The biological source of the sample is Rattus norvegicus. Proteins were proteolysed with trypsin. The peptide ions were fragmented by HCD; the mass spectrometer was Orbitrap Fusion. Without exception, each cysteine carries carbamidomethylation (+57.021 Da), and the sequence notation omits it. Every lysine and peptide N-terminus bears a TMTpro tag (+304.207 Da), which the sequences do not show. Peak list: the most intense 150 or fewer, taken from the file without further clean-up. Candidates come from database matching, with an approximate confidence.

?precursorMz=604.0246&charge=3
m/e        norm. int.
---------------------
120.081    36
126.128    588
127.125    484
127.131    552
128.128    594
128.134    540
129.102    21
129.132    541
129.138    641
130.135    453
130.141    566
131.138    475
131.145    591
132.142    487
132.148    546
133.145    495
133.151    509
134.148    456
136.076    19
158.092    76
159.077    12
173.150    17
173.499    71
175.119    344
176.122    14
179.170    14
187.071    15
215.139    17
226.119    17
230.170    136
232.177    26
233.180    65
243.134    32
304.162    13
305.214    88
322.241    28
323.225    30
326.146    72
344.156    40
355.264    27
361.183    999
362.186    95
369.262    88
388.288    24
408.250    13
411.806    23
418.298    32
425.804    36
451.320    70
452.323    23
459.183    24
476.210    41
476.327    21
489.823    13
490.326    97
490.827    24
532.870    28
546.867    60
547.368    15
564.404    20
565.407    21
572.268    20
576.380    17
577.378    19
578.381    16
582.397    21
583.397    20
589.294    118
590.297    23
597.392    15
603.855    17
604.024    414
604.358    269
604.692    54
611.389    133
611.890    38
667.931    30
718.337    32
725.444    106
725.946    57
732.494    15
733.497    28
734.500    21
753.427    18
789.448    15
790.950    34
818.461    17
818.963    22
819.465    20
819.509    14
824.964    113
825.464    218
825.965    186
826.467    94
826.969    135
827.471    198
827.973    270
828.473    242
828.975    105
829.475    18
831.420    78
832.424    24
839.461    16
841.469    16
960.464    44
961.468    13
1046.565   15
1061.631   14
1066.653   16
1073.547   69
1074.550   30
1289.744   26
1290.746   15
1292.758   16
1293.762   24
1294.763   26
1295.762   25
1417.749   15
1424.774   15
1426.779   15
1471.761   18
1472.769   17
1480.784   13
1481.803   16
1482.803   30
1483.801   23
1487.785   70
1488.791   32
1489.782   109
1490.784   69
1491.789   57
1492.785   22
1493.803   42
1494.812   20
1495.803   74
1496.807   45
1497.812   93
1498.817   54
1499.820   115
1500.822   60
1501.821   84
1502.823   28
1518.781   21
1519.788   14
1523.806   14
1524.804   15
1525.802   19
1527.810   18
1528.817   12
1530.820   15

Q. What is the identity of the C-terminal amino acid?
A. R, arginine.

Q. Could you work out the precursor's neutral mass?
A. Multiplying (m/z − 1.00728) by 3 gives a neutral mass of 1809.052 Da.

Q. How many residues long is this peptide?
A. A total of 10 residues.

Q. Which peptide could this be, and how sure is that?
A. KIELELDGER (confidence 0.99)

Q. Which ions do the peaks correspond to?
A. 361.183 y3+ | 129.138 reporter | 128.128 reporter | 131.145 reporter | 126.128 reporter | 130.141 reporter | 127.131 reporter | 132.148 reporter | 129.132 reporter | 128.134 reporter | 133.151 reporter | 133.145 reporter | 132.142 reporter | 127.125 reporter | 131.138 reporter | 134.148 reporter | 130.135 reporter | 604.024 precursor+++ | 175.119 y1+ | 604.358 precursor+++ iso1 | 611.389 b5++ | 589.294 y5+ | 725.444 b7++ | 490.326 b3++ | 362.186 y3+ iso1 | 305.214 cleaved tag | 369.262 b1++ | 831.420 y7+ | 158.092 y1-NH3+ | 1073.547 y9+ | 546.867 b4++ | 725.946 b7++ iso1 | 604.692 precursor+++ iso2 | 960.464 y8+ | 476.210 y4+ | 344.156 y3-NH3+ | 611.890 b5++ iso1 | 425.804 b2++ | 243.134 IE internal | 718.337 y6+ | 1074.550 y9+ iso1 | 667.931 b6++ | 832.424 y7+ iso1 | 459.183 y4-NH3+ | 490.827 b3++ iso1 | 590.297 y5+ iso1 | 572.268 y5-NH3+ | 215.139 IE-CO internal | 187.071 GE internal | 547.368 b4++ iso1 | 176.122 y1+ iso1 | 304.162 y2+ | 961.468 y8+ iso1 | 159.077 GE-CO internal

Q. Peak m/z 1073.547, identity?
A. The ion y9+ gives the peak at m/z 1073.547; it corresponds to the last 9 residues (IELELDGER), charge 1+.